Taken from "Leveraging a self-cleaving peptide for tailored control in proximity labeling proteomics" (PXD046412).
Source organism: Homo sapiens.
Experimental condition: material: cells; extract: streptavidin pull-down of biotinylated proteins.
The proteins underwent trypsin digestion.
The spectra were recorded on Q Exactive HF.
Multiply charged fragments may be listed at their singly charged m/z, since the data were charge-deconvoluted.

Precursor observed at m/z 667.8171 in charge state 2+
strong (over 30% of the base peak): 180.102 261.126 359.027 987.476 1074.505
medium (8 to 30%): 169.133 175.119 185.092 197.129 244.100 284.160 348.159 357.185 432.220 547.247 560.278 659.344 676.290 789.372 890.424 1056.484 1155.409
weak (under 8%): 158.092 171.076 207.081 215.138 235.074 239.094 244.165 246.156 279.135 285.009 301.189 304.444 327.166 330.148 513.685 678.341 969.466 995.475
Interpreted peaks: 158.092 = y1-NH3; 175.119 = y1; 185.092 = int. SP; 197.129 = b2-CH4SO; 207.081 = int. M(ox)S-CO; 215.138 = int. TL; 235.074 = int. M(ox)S; 261.126 = b2; 284.160 = b3-CH4SO; 330.148 = b3-H2O; 348.159 = b3; 432.220 = y3; 547.247 = y4; 659.344 = b6; 676.290 = y5; 789.372 = y6; 890.424 = y7; 969.466 = y8-H2O; 987.476 = y8; 1074.505 = y9
Candidates, best first:
- LM(ox)SPTLEDQER [secure]
Modified residues: oxidation on M2; Chemical formula: C54H91N15O22S; Precursor error: +0.9 ppm; Intensity explained: 64%; Cleavages seen: 8 of 10; Protein match: Splicing factor 3B subunit 1 (SF3B1, O75533); Residues: 539-549; Species: Homo sapiens; Neutral mass: 1333.620 Da